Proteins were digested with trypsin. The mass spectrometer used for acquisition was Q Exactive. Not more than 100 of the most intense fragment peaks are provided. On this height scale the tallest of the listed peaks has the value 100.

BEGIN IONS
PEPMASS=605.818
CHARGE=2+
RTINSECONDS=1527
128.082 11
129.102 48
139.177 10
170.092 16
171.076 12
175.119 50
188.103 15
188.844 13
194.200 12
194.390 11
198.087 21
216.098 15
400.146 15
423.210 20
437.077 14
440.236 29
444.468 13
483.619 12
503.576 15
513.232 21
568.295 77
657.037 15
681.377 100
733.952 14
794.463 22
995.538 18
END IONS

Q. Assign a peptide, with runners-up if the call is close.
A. {"QSSNLIQHQR": 0.99}

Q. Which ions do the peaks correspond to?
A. {"y1": 175.119, "y3": 440.236, "y4": 568.295, "y5": 681.377, "y6": 794.463, "y8": 995.538, "b2": 216.098, "y3-NH3": 423.210, "b2-H2O": 198.087, "b4-NH3": 400.146, "b5-NH3": 513.232, "a2": 188.103}

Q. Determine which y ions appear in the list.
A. y1, y3, y4, y5, y6 and y8.